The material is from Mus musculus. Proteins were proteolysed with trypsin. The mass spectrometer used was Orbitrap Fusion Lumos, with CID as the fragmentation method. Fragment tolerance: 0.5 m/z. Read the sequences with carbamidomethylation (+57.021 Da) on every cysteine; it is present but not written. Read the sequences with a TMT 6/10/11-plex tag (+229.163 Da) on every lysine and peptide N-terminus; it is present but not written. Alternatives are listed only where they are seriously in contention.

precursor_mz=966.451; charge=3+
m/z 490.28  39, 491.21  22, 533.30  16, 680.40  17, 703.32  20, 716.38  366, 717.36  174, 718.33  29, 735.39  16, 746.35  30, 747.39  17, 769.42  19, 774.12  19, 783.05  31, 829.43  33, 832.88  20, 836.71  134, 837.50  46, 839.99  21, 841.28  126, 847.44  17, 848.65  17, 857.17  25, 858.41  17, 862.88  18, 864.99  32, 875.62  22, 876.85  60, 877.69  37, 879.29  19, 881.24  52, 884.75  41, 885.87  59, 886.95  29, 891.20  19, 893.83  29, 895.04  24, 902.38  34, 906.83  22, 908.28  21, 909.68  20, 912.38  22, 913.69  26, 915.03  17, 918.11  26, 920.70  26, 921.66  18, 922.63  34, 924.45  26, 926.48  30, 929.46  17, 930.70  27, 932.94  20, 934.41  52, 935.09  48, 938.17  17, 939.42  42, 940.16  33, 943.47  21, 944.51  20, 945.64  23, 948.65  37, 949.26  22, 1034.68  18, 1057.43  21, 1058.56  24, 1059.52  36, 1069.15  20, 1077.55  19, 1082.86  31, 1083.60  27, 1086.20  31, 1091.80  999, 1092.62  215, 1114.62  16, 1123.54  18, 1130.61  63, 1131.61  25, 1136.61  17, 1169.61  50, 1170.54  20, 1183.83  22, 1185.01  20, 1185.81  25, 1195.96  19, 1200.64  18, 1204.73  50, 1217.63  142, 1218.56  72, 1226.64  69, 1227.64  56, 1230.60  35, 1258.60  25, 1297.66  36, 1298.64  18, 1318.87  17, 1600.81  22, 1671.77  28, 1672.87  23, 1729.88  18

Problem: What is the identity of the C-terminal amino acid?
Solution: R, arginine.

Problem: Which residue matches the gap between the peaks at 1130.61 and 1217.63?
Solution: Delta = 87.02; match: serine (S) (residue mass 87.03).

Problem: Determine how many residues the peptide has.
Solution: 26 residues.

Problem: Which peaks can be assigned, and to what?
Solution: y4 490.28, y6 716.38, y6 isotope 717.36, b5 746.35, b5 isotope 747.39, y7 829.43, b15++ 836.71, y16++ 841.28, b16++ 864.99, y8-NH3 926.48, y8 943.47, b8 1059.52, b20++ 1091.80, b9 1130.61, b9 isotope 1131.61, y10 1169.61, y10 isotope 1170.54, b22++ 1204.73, b10 1217.63, b10 isotope 1218.56, y11 1226.64, y11 isotope 1227.64, b14 1600.81, b15 1671.77, b15 isotope 1672.87

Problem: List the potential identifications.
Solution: DGEQSPSEASPSAQAGPENIPEPMSR, very strong, 99%

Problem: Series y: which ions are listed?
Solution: y4, y6, y7, y8, y10, y11 and y16.

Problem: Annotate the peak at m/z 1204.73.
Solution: m/z 1204.73 is b22++: the first 22 residues (DGEQSPSEASPSAQAGPENIPE), charge 2+.

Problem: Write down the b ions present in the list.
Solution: b5, b8, b9, b10, b14, b15, b16, b20 and b22.